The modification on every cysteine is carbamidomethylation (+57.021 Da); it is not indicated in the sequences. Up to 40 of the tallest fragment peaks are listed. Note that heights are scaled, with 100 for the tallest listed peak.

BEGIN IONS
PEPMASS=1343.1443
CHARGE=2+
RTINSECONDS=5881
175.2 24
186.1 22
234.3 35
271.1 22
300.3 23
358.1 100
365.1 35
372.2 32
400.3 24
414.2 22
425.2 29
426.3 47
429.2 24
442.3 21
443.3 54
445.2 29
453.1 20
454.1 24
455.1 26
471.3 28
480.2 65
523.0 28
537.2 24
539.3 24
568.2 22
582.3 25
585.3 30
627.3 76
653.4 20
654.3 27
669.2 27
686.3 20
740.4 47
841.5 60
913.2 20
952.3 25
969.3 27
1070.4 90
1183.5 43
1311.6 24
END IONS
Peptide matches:
1. DANGINSNETSASLQLTQTLFDMSK (90%)
Mods: none; Chemical formula: C111H181N31O44S; Calculated monoisotopic mass: 2684.2599 Da; Share of listed intensity explained: 61%; Observed mass: 2684.274 Da
Labelled peaks: b4 = 358.1; y9 = 1070.4; y5 = 627.3; y4 = 480.2; y7 = 841.5; a5 = 443.3; y6 = 740.4; y10 = 1183.5; y2 = 234.3; y3 = 365.1; b6 = 585.3; b5 = 471.3; y8 = 969.3; b7-H2O = 654.3; y8-NH3 = 952.3; b5-NH3 = 454.1; y11 = 1311.6; b6-NH3 = 568.2; b5-H2O = 453.1

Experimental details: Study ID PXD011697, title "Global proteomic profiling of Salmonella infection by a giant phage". The sample derives from Salmonella phage SPN3US. Cells pelleted, boiled in SDS buffer, separated on 12% SDS-PAGE, each lane cut into six slices, reduced (TCEP), alkylated (iodoacetamide), trypsin digested in gel; HPLC-ESI-MS/MS on Orbitrap Fusion Lumos. Recorded for this sample: material: cells; medium: M9CA medium with glucose. Protease used: trypsin. These spectra were measured on Orbitrap Fusion Lumos. Low-resolution MS/MS; allow 0.5 m/z on fragment masses.